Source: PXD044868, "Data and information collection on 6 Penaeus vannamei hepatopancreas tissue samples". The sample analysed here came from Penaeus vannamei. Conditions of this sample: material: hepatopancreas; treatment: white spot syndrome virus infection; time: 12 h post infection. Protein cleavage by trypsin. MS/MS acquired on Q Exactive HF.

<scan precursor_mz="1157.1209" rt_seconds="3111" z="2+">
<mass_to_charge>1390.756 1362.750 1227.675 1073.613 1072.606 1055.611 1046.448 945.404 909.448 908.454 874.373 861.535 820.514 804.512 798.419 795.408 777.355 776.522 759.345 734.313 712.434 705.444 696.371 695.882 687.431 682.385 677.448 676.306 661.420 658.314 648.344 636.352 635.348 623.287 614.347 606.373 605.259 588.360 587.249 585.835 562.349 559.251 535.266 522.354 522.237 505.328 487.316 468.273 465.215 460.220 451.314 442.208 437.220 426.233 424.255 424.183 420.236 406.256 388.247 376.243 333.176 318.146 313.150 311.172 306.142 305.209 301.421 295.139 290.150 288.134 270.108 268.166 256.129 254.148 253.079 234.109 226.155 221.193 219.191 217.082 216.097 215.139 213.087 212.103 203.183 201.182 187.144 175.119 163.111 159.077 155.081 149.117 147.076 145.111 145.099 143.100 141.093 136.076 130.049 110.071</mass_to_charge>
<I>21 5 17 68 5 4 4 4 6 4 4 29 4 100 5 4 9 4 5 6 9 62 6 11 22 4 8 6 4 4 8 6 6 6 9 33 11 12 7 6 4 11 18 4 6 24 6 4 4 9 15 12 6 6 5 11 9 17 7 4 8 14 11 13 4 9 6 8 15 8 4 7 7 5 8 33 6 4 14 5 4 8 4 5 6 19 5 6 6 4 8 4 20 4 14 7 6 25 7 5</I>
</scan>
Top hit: [+304.2054]-TVTVVGPDPGYFGTATIVSQ - very strong, 99%
Modifications: an iTRAQ 8-plex tag on the N-terminus | Calculated mass: 2312.2207 Da | Precursor mass error: +2.8 ppm | Matched intensity: 56% | Bond coverage: 12 of 19 | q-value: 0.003 | Neutral mass: 2312.227 Da | Cleavage: one end was not made by the enzyme
Fragment annotation:
147.076 → y1 +Q
234.109 → y2 +S
333.176 → y3 +V
406.256 → b1 +[+304.2054]-T
505.328 → b2 +V
606.373 → b3 +T
705.444 → b4 +V
804.512 → b5 +V
861.535 → b6 +G
1073.613 → b8 +PD
1227.675 → b10 +PG
1390.756 → b11 +Y
130.049 → y1-17
216.097 → y2-18
217.082 → y2-17
487.316 → b2-18
588.360 → b3-18
687.431 → b4-18
1055.611 → b8-18
677.448 → a4
776.522 → a5
1362.750 → a11
155.081 → internal GP
159.077 → internal GT
187.144 → internal TI-28
213.087 → internal PD
215.139 → internal TI
254.148 → internal VGP
270.108 → internal GPD
288.134 → internal FGT-18
306.142 → internal FGT
318.146 → internal PGY
465.215 → internal PGYF
522.237 → internal PGYFG
136.076 → Imm-Y